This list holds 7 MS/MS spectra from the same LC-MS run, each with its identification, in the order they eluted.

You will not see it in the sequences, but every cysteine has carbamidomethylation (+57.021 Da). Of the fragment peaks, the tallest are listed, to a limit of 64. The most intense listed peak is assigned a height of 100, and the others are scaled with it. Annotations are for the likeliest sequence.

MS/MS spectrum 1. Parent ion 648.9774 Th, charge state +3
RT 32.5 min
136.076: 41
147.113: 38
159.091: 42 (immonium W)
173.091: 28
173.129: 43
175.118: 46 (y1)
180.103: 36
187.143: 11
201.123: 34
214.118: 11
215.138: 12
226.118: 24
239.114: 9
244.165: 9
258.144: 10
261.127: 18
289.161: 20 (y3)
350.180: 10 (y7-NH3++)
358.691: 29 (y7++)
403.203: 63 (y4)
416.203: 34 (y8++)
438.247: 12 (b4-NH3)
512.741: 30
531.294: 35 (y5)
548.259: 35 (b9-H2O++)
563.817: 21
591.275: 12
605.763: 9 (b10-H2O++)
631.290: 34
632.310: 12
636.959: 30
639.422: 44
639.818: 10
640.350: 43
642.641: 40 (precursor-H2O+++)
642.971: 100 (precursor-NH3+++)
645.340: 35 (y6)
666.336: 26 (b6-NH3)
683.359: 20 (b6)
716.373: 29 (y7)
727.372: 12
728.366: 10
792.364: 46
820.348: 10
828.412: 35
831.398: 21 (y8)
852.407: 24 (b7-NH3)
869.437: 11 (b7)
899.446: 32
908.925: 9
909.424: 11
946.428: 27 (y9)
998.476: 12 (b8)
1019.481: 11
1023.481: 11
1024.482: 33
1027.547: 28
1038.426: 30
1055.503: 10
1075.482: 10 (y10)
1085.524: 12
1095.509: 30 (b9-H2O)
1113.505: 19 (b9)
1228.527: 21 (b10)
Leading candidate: QGIRPMWEDDANKNGGR via the M+1 peak
Confidence: 99%
Backbone bonds with an ion: 10 of 16; Order not shown by the fragments: Q1-M6

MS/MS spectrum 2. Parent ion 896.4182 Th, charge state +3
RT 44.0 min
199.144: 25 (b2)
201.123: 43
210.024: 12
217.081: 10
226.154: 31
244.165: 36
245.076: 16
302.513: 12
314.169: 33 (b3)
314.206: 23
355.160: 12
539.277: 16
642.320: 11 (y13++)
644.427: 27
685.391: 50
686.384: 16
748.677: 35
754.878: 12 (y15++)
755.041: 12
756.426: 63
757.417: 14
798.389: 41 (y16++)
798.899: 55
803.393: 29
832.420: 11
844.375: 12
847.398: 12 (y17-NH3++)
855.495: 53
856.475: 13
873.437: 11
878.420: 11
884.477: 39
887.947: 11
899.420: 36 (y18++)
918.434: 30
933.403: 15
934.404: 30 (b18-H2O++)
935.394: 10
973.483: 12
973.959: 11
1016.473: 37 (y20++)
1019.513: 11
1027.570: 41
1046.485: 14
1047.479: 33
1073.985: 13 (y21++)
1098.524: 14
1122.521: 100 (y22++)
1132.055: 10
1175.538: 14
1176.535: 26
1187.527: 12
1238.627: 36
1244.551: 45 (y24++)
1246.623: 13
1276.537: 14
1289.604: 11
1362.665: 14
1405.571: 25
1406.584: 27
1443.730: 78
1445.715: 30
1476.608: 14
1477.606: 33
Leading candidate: VVDEPDSFSDSPQGGDRPPLSSQGGR via the M+1 peak
Confidence: 90%
Backbone bonds with an ion: 9 of 25; Order not shown by the fragments: S7-F8, S9-D10, P12-Q13, G14-R26

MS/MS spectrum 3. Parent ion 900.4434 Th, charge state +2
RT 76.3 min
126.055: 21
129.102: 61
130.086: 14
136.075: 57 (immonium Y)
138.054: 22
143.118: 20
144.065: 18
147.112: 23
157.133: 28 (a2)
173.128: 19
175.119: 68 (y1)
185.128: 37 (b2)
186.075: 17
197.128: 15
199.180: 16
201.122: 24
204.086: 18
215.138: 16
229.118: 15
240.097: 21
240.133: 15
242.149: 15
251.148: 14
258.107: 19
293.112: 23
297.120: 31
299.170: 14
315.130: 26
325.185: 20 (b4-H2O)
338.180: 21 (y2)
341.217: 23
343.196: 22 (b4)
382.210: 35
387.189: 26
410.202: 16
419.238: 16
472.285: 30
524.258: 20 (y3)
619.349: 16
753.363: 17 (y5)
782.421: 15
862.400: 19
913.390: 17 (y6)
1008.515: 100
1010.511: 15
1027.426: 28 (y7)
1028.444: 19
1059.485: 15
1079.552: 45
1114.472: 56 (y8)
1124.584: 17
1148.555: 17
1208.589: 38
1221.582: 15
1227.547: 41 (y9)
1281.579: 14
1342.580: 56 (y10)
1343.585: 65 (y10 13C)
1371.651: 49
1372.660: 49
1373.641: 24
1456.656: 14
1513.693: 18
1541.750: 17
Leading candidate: ALTGIDLSNCTQWYR via the M+2 peak
Confidence: 99%
Backbone bonds with an ion: 11 of 14; Order not shown by the fragments: A1-L2, T3-G4, T11-Q12
Probably mixed in: EQGIYEAPEYFPSIR/2 at m/z 899.94, with 258.107 [b2]; 315.130 [b3]; 472.285 [y4]; 619.349 [y5]; 1008.515 [y8]; 1079.552 [y9]; 1208.589 [y10]; 1371.651 [y11]; 1541.750 [y13]

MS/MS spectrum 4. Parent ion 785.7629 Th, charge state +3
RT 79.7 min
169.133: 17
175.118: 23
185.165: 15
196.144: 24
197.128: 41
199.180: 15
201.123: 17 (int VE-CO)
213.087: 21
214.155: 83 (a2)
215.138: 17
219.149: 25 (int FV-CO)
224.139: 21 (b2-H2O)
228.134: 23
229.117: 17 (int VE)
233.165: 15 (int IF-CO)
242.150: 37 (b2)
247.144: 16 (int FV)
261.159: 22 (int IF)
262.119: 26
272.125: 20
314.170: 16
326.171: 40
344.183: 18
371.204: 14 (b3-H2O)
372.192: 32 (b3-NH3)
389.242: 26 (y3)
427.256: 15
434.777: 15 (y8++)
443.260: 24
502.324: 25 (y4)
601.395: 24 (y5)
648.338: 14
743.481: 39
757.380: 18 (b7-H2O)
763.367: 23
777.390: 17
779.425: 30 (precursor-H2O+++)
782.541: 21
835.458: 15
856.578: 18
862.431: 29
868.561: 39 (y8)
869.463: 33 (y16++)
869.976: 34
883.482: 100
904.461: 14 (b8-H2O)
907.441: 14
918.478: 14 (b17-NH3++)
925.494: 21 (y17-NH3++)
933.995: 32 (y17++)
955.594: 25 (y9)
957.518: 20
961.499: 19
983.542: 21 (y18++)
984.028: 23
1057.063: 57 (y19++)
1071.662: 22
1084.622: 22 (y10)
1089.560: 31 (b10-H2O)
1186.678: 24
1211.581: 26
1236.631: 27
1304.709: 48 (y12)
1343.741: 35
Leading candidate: QIFVEGTFKGYESPAVVILEK via the M+1 peak
Confidence: 99%
Backbone bonds with an ion: 11 of 20; Order not shown by the fragments: Q1-I2, G6-K9, G10-Y11, P14-V16, L19-K21

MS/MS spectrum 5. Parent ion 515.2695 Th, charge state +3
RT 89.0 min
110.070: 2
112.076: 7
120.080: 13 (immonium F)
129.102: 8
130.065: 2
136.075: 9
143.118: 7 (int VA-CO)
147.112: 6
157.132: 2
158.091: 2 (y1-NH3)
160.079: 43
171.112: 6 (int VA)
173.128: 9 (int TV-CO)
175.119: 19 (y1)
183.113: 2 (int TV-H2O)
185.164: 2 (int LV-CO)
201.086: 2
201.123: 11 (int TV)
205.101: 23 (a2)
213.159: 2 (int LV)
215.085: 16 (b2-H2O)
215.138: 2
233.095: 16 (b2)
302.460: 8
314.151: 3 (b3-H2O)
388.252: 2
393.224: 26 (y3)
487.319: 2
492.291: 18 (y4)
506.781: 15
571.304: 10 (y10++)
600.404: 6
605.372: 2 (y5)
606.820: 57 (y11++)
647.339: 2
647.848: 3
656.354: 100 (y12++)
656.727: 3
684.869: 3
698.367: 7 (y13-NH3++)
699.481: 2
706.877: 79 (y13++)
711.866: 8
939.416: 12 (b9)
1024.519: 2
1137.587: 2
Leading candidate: MTVAEALSNLVFAR + a sodium ion in place of a proton (+21.982 Da) (site open)
Confidence: 90%

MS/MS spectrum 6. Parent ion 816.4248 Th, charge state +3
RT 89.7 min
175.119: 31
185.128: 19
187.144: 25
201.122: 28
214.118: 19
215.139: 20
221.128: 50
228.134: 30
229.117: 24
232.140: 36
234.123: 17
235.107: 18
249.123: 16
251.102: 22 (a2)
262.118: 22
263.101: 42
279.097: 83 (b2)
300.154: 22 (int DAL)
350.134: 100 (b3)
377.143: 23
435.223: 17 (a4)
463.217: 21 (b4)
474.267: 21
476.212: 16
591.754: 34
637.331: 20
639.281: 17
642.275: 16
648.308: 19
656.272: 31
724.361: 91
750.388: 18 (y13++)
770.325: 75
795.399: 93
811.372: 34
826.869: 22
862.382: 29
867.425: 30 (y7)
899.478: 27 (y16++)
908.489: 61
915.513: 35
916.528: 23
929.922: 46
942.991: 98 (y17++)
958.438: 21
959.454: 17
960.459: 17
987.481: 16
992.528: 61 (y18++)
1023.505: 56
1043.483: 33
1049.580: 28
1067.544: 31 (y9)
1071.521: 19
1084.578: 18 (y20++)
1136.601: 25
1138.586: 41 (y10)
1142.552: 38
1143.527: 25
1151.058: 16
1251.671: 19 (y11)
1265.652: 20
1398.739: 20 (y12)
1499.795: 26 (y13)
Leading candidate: YDALVSNALTFLATVADRSQYK via the M+1 peak
Confidence: 99%
Backbone bonds with an ion: 11 of 21; Order not shown by the fragments: Y1-D2, N7-L9, T14-V15, A16-K22

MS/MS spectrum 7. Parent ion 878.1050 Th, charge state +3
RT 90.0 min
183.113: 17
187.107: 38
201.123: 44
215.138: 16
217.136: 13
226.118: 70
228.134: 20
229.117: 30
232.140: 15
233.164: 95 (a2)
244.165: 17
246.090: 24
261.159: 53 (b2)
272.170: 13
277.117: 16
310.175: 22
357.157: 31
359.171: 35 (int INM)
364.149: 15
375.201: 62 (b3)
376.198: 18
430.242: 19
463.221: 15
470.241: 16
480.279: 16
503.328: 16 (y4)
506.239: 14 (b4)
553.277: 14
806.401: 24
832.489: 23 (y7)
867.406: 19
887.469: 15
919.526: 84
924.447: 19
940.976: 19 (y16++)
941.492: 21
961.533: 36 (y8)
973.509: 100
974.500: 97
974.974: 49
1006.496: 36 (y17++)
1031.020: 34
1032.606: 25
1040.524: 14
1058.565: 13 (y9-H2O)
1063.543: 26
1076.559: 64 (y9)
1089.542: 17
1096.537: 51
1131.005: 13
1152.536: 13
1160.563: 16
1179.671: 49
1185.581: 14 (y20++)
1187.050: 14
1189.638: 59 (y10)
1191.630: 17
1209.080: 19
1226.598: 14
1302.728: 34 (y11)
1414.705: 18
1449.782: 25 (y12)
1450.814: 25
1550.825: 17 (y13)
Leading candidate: FINMLMNDTTFLLDESLESLKR via the M+2 peak
Confidence: 90%
Backbone bonds with an ion: 13 of 21; Order not shown by the fragments: F1-I2, N7-T9, S16-E18, S19-R22

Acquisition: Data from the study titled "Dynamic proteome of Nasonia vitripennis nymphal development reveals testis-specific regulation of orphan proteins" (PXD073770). The biological material was derived from Nasonia vitripennis. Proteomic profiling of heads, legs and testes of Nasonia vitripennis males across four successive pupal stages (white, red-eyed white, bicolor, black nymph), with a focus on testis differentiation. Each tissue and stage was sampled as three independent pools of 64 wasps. The peptides result from digestion with trypsin. The instrument was Q Exactive HF.